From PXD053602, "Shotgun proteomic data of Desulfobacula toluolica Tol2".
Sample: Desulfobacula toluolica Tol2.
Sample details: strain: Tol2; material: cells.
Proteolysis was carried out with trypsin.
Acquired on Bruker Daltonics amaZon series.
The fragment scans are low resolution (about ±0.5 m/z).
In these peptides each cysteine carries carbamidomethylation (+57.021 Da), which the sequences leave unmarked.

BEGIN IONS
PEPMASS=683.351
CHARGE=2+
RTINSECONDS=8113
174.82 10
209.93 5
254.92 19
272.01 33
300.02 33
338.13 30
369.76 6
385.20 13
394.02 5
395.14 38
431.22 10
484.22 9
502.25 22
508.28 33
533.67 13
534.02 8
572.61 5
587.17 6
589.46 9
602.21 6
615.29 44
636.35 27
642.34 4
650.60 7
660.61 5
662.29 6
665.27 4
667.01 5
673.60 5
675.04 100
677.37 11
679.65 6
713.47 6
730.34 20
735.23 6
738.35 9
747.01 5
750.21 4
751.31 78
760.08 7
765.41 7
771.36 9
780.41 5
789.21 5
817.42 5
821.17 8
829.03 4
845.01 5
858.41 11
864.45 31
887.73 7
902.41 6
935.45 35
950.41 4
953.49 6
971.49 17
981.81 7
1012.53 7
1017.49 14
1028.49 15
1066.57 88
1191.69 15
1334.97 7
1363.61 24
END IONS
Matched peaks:
- 1066.57: y9
- 751.31: y6
- 615.29: b5
- 395.14: y3
- 935.45: y8
- 272.01: a2
- 300.02: b2
- 508.28: y4
- 864.45: y7
- 338.13: y2
- 636.35: y5
- 502.25: b4
- 730.34: b6
- 971.49: b8
- 1028.49: b9
- 1191.69: b10
- 533.67: y9^2
- 858.41: b7
- 431.22: b3
- 484.22: b4-18
- 953.49: b8-18
Peptide: WIMALDQLGYR
Estimated confidence: 0.98
Alternatives: none
PTMs: none | Formula: C63H96N16O16S | Monoisotopic mass: 1364.6911 Da | Share of listed intensity explained: 60% | Cleavages seen: 9 of 10 | Protein match: AcdA5: acyl-CoA dehydrogenase (acdA5, K0NPC2) | Taxon: Desulfobacula toluolica | Precursor neutral mass: 1364.687 Da | Residues whose order the peaks leave open: W1-I2